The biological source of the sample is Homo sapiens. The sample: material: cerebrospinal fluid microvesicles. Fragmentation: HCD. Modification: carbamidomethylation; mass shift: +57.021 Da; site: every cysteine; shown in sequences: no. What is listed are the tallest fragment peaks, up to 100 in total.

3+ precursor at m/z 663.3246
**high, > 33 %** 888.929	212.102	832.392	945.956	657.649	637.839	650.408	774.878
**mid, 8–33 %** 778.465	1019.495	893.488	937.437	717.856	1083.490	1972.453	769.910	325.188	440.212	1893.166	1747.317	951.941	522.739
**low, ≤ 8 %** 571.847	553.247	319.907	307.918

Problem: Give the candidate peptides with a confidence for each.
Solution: PNLDNCPFHDQPHLKR
Estimated confidence: near certain, 99%

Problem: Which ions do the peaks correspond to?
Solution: 650.408 is y5, 778.465 is y6 +Q, 893.488 is y7 +D, 637.839 is y10^2+ +PFH, 717.856 is y11^2+ +C, 774.878 is y12^2+ +N, 832.392 is y13^2+ +D, 888.929 is y14^2+ +L, 945.956 is y15^2+ +N, 212.102 is b2 +PN, 325.188 is b3 +L, 440.212 is b4 +D, 937.437 is y15-NH3^2+, 657.649 is precursor-NH3^3+